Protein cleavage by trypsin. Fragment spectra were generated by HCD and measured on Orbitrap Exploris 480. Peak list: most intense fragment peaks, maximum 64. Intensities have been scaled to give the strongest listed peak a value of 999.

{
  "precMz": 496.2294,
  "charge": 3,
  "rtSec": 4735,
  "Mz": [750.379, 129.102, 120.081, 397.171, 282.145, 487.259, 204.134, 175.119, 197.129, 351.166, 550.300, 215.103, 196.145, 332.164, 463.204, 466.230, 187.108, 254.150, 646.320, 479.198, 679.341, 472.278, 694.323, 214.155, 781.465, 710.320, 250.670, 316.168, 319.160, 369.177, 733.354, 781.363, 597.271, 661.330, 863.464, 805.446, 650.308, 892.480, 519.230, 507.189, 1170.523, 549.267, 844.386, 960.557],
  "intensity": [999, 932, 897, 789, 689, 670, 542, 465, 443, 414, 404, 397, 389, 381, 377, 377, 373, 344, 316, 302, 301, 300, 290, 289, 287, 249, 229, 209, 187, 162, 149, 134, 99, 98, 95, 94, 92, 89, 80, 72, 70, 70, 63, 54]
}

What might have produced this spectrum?
1. M[Oxidation]AIM[Oxidation]VQSPMFDGK: confident

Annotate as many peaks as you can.
129.102 y1-18; 120.081 Imm-F; 204.134 y2; 332.164 b3; 463.204 int SPMF; 466.230 y4; 187.108 y2-17; 479.198 b4; 694.323 y6; 319.160 y3; 781.363 y7; 597.271 y5

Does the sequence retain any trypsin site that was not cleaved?
Missed sites: 0.